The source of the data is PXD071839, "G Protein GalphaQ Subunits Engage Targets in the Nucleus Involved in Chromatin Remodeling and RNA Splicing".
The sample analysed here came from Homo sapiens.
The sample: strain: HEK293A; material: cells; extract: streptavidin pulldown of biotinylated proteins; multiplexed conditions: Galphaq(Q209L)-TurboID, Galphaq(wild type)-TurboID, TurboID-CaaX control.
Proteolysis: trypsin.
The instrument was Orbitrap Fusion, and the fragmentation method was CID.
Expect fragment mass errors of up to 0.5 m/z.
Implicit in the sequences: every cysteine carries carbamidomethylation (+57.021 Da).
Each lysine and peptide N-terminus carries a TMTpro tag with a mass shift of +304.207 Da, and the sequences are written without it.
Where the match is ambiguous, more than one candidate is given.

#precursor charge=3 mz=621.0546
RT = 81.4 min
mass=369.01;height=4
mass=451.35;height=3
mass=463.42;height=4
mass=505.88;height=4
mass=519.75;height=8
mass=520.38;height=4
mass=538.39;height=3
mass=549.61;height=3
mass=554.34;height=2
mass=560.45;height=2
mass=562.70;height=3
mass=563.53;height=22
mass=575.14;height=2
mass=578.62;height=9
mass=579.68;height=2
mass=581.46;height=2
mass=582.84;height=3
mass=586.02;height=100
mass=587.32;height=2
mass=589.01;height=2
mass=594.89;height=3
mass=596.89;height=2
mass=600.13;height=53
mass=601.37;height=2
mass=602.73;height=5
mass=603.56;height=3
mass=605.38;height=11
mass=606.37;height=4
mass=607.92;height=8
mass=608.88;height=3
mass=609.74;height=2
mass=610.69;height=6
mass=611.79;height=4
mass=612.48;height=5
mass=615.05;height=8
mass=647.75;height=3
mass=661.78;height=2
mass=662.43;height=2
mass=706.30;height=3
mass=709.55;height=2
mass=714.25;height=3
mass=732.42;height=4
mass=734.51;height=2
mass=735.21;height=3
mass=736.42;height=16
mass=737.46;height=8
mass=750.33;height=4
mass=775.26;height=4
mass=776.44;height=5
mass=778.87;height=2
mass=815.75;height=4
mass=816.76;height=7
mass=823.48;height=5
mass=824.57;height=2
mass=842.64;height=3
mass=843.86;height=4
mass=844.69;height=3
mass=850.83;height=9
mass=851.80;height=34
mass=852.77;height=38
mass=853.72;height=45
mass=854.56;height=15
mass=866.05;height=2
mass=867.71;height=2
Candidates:
- KTSLSPTSK | confident
Precursor mass error: -4.4 ppm
Intensity explained: 12%
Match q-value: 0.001
Protein match: EH domain-binding protein 1 (EHBP1, Q8NDI1)
Residues: 755-763
Fragment ions:
mz,ion
451.35,y1
538.39,y2
736.42,y4
823.48,y5
519.75,b4++
563.53,b5++
615.05,parent-H2O+++
824.57,y5 isotope